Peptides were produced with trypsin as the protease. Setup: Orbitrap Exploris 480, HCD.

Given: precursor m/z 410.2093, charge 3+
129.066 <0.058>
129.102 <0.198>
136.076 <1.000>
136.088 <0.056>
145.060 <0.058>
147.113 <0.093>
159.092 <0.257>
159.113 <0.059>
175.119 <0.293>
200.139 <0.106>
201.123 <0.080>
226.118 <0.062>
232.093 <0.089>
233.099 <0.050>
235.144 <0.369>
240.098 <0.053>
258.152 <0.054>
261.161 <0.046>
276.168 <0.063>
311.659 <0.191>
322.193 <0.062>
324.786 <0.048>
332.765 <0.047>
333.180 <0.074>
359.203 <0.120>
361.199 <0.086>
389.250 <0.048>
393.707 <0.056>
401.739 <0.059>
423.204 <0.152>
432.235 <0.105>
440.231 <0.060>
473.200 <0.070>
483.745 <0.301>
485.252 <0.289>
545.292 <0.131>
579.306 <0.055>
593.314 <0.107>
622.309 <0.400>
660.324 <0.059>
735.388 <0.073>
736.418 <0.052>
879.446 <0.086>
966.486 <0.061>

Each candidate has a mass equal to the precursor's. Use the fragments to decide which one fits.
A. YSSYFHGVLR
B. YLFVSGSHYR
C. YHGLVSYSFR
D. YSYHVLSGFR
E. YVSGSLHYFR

E = YVSGSLHYFR. Totals of matched b and y ions: 1 for A, 1 for B, 2 for C, 2 for D and 10 for E.

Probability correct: 0.99
Interpreted peaks: immonium Y = 136.076, internal SG = 145.060, y1 = 175.119, internal SL = 201.123, internal SGS = 232.093, a2 = 235.144, y4++ = 311.659, y2 = 322.193, y7++ = 440.231, y8++ = 483.745, y3 = 485.252, y4 = 622.309, y5 = 735.388, y7 = 879.446, y8 = 966.486